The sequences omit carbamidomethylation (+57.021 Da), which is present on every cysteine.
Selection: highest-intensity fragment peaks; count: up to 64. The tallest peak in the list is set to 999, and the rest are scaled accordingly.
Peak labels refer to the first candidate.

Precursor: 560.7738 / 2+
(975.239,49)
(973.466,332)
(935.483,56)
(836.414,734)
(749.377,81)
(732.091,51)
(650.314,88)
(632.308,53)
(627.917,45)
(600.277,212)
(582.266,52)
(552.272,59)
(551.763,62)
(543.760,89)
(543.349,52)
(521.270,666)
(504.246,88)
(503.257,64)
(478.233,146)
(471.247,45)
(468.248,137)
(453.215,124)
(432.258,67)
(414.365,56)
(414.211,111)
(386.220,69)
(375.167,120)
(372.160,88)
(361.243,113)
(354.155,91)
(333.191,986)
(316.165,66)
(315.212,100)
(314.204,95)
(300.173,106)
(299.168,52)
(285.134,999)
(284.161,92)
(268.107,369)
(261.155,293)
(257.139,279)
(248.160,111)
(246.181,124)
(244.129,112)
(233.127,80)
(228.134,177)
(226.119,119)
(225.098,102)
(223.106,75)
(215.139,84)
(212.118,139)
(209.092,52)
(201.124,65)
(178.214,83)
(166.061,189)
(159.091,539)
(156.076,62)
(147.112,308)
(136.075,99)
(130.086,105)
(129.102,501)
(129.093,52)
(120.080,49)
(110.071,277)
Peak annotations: 147.112: y1, 261.155: y2, 521.270: y4, 650.314: y5, 749.377: y6, 836.414: y7, 973.466: y8, 285.134: b2, 372.160: b3, 600.277: b5, 129.102: y1-H2O, 130.086: y1-NH3, 244.129: y2-NH3, 503.257: y4-H2O, 504.246: y4-NH3, 632.308: y5-H2O, 478.233: y8-H2O 2+, 354.155: b3-H2O, 582.266: b5-H2O, 257.139: a2, 551.763: precursor-H2O 2+, 225.098: internal-HS, 375.167: internal-PYN, 110.071: Imm-H, 120.080: Imm-F, 136.075: Imm-Y
Top candidate: FHSVEPYNK
ID confidence: 99%
Error: -1.7 ppm; Intensity explained: 55%; Bonds covered: 7 of 8; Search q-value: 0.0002; Order not shown by the fragments: P6-Y7

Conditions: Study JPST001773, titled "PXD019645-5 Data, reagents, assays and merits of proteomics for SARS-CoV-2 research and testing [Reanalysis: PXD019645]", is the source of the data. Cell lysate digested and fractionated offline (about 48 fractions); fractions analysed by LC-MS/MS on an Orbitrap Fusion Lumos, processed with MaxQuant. Proteolytic enzyme: trypsin. For these measurements the instrument was Orbitrap Fusion Lumos.